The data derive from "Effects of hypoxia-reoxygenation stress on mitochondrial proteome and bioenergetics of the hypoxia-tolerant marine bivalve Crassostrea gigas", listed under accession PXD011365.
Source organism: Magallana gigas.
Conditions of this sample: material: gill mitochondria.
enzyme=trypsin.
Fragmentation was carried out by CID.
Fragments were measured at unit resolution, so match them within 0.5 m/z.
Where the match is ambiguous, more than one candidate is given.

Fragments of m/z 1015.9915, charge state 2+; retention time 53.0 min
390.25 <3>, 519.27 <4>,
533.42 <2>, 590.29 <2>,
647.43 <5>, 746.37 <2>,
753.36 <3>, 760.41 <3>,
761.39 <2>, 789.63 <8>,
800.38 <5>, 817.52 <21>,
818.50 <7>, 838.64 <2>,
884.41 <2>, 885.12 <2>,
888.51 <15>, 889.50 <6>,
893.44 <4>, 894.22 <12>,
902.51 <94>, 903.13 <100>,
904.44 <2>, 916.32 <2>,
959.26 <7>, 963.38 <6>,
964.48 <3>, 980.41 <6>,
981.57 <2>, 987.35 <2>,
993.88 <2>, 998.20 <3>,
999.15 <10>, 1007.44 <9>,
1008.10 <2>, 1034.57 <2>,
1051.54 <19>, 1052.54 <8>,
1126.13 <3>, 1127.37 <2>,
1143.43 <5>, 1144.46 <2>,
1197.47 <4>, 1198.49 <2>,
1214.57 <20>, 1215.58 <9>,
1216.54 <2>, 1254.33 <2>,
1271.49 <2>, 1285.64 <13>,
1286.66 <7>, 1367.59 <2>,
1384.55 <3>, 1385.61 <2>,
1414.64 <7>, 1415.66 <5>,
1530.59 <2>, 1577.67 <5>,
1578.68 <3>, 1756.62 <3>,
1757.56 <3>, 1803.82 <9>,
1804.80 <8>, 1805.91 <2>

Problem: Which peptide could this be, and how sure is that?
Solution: NLPEYEAYYAGLNEEKK, 0.99

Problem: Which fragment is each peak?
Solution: 647.43 -> y5 | 760.41 -> y6 | 817.52 -> y7 | 888.51 -> y8 | 1051.54 -> y9 | 1285.64 -> y11 | 1414.64 -> y12 | 1577.67 -> y13 | 789.63 -> y13²⁺ | 1803.82 -> y15 | 902.51 -> y15²⁺ | 959.26 -> y16²⁺ | 746.37 -> b6 | 980.41 -> b8 | 1143.43 -> b9 | 1384.55 -> b12 | 1756.62 -> b15 | 893.44 -> y15-H2O²⁺ | 963.38 -> b8-NH3 | 1197.47 -> b10-NH3 | 1367.59 -> b12-NH3 | 1214.57 -> y10 or b10 | 761.39 -> y6 iso1 | 818.50 -> y7 iso1 | 889.50 -> y8 iso1 | 964.48 -> b8-NH3 iso1 | 981.57 -> b8 iso1 | 1052.54 -> y9 iso1 | 1144.46 -> b9 iso1 | 1198.49 -> b10-NH3 iso1 | 1286.66 -> y11 iso1 | 1385.61 -> b12 iso1 | 1415.66 -> y12 iso1 | 1578.68 -> y13 iso1 | 1757.56 -> b15 iso1 | 1804.80 -> y15 iso1

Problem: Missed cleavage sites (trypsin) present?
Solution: Cleavage did not occur after K16; the total is 1.